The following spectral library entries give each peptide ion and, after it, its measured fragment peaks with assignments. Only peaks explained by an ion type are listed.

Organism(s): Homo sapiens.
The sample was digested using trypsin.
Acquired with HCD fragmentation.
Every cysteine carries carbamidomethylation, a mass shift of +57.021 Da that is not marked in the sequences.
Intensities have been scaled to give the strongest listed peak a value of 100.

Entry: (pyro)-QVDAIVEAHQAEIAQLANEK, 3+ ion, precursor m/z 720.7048
101.071 17 imm(Q)
110.072 25 imm(H)
129.102 19 y1-H2O
147.113 19 y1
183.113 15 a2
211.108 28 b2
258.145 7 y2-H2O
276.156 7 y2
326.132 61 b3
369.177 40 a4
373.170 7 y3-NH3
378.201 19 y7-H2O^2
390.197 27 y3
397.170 100 b4
437.215 18 VEAH internal
461.236 32 y4
482.260 15 a5
510.255 25 b5
574.319 24 y5
676.354 21 y12^2
702.372 14 y6
711.869 13 y13^2
773.416 38 y7
776.395 15 y14^2
825.920 43 y15^2
882.479 12 y16^2
886.490 16 y8
1086.576 20 y10
1214.648 14 y11
1274.585 23 b12
Chance of being right: 99%

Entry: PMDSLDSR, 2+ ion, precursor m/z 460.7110
175.119 3 y1
201.106 48 a2
229.101 25 b2
262.152 70 y2
344.128 15 b3
377.179 6 y3
431.163 4 b4
451.705 6 precursor-H2O^2
490.263 4 y4
544.243 1 b5
577.295 24 y5
641.263 2 b6-H2O
659.273 26 b6
674.307 2 y6-H2O
675.301 1 y6-NH3
692.323 100 y6
823.364 57 y7
Chance of being right: 99%

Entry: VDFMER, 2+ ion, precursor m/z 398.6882
120.082 19 imm(F)
175.120 31 y1
187.108 24 a2
215.104 10 b2
287.136 5 y2-NH3
304.164 9 y2
435.204 20 y3
582.271 100 y4
679.292 7 y5-H2O
697.297 62 y5
Chance of being right: 99%

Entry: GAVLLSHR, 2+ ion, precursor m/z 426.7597
110.072 5 imm(H)
129.067 4 b2
143.119 2 AV-CO internal
157.109 1 y1-H2O
158.094 3 y1-NH3
171.114 2 AV internal
175.120 34 y1
185.166 15 VL-CO internal
199.182 7 LL-CO internal
200.141 2 a3
213.161 7 VL internal
225.100 7 SH internal
227.178 3 LL internal
228.136 42 b3
256.652 1 y4^2
284.199 1 AVL internal
295.153 3 y2-NH3
312.180 7 y2
313.192 3 y5^2
313.226 7 a4
320.174 1 LSH-H2O internal
338.185 2 LSH internal
341.221 7 b4
362.729 2 y6^2
381.203 2 y3-H2O
382.185 3 y3-NH3
399.213 57 y3
494.287 6 y4-H2O
512.298 100 y4
607.373 3 y5-H2O
608.361 4 y5-NH3
625.383 71 y5
724.453 11 y6
Chance of being right: 99%